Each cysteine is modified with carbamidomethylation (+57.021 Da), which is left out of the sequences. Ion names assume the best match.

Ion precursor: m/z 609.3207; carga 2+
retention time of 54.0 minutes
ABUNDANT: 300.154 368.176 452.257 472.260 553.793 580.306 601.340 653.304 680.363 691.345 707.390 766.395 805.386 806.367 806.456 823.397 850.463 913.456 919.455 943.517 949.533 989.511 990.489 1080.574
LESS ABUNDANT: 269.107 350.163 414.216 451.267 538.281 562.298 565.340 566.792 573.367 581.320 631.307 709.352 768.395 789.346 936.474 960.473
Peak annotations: b2 (269.107), b3-H2O (350.163), b3 (368.176), y4 (452.257), b5 (538.281), y5 (565.340), b6 (653.304), y6 (680.363), b7 (766.395), y8 (850.463), b8 (913.456), y9 (949.533), y10 (1080.574)
Best candidate: HMVGIDIFTGK
Reliability: very strong, 99%
Other candidates: none found
PTMs: none | Mass error: -0.5 ppm | Share of listed intensity explained: 31% | Cleavages seen: 7 of 10 | Measured neutral mass: 1216.627 Da | Order not fixed by the main ion series: G4-I5, T9-K11

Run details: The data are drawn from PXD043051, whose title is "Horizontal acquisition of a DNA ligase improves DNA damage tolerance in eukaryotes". This one is from Adineta vaga. Proteins were proteolysed with trypsin. Acquisition instrument: timsTOF Pro.